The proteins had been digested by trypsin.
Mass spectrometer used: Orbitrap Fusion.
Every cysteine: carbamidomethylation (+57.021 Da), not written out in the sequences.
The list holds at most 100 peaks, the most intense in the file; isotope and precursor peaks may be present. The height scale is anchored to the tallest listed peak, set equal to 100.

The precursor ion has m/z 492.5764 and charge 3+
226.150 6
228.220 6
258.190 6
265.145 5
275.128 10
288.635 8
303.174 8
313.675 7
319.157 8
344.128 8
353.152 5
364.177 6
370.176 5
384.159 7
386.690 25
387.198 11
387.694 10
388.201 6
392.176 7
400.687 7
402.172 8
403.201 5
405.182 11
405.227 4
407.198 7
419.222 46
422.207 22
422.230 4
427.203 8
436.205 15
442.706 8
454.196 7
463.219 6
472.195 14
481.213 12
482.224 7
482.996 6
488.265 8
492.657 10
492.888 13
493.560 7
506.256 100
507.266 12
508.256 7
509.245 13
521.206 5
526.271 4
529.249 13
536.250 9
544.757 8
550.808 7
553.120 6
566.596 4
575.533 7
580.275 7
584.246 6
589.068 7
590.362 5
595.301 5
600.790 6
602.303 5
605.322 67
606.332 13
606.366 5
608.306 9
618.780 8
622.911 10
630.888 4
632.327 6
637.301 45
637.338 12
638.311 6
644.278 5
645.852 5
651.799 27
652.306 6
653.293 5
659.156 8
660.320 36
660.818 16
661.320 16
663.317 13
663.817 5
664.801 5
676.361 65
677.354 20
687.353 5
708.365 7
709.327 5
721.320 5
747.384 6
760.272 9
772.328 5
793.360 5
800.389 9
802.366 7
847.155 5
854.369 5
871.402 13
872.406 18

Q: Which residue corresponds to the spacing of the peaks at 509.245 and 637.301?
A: Subtraction gives 128.056, which matches the residue mass of glutamine (Q) (128.059).

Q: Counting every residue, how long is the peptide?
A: 14 amino acid residues.

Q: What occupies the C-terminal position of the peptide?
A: K (lysine).

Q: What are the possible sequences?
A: GVSHQQYAVSSANK
Estimated confidence: 0.99
Alternative assignments: nothing close

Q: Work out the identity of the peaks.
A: 419.222 (y4), 506.256 (y5), 605.322 (y6), 676.361 (y7), 660.320 (y12++), 509.245 (b5), 637.301 (b6), 319.157 (b6++), 400.687 (b7++), 871.402 (b8), 436.205 (b8++), 529.249 (b10++), 651.799 (y12-NH3++), 392.176 (b7-NH3++), 854.369 (b8-NH3), 427.203 (b8-H2O++), 481.213 (internal SHQQ), 638.311 (b6 iso1), 652.306 (y12-NH3++ iso1), 660.818 (y12++ iso1), 661.320 (y12++ iso2)

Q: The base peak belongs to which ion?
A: m/z 506.256 = y5; the last 5 residues (SSANK), charge 1+.